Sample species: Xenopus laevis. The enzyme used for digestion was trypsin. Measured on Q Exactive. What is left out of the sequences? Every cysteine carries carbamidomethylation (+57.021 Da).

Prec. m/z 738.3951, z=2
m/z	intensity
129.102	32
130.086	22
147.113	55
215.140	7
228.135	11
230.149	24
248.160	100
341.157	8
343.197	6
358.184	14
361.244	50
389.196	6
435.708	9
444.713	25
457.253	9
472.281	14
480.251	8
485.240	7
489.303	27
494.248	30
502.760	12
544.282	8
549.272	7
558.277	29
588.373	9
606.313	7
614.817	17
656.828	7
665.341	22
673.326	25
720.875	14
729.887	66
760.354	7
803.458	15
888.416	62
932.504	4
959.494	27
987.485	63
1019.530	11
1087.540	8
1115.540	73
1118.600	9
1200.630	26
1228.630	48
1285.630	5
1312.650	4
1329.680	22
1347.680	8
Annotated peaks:
129.102  y1-H2O
130.086  y1-NH3
147.113  y1
215.140  int. LT
228.135  int. QV
230.149  y2-H2O
248.160  y2
341.157  b3-NH3
343.197  int. QLT
358.184  b3
361.244  y3
435.708  b8-H2O++
444.713  b8++
457.253  b4
472.281  y4-NH3
485.240  b9-H2O++
489.303  y4
494.248  b9++
544.282  b5
549.272  b10-H2O++
558.277  b10++
588.373  y5
606.313  b11-NH3++
614.817  b11++
656.828  b12-NH3++
665.341  b12++
673.326  b6
729.887  precursor-NH3++
760.354  b7
803.458  y7
888.416  b8
932.504  y8
959.494  a9
987.485  b9
1019.530  y9
1115.540  b10
1118.600  y10
1200.630  a11
1228.630  b11
1312.650  b12-NH3
1329.680  b12
Best match: SNRVSESQVQLTK (99%)
Mods: none; Calculated mass: 1474.7740 Da; Mass error: +1.1 ppm; Matched intensity: 94%; Neutral mass: 1474.776 Da; Order not fixed by the main ion series: S1-R3